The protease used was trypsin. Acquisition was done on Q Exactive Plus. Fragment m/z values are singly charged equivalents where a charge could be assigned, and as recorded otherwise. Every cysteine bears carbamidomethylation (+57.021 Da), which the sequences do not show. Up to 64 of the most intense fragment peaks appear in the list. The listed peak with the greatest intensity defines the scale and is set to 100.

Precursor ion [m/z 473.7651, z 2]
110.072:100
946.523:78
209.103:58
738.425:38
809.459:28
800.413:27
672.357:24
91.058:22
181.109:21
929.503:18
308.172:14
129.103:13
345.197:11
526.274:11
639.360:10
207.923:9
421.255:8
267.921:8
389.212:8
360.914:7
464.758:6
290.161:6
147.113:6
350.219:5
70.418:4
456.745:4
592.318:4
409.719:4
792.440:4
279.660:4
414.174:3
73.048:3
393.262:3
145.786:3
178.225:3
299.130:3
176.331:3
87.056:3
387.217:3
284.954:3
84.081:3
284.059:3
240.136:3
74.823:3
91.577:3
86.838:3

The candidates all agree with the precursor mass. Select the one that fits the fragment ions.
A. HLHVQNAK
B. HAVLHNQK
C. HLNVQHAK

B. Matched b and y fragment ions: 4 for A, 12 for B and 4 for C.

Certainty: 99%
What each peak is: 110.072 is H immonium, 946.523 is parent, 209.103 is b(2), 738.425 is y(6), 809.459 is y(7), 800.413 is b(7), 672.357 is b(6), 181.109 is a(2), 308.172 is b(3), 129.103 is y(1)-18, 526.274 is y(4), 639.360 is y(5), 421.255 is b(4), 389.212 is y(3), 464.758 is parent-18^2, 290.161 is b(3)-18, 147.113 is y(1), 350.219 is int. VLH, 792.440 is y(7)-17, 279.660 is b(5)^2, 393.262 is a(4), 87.056 is N immonium, 84.081 is K-17 immonium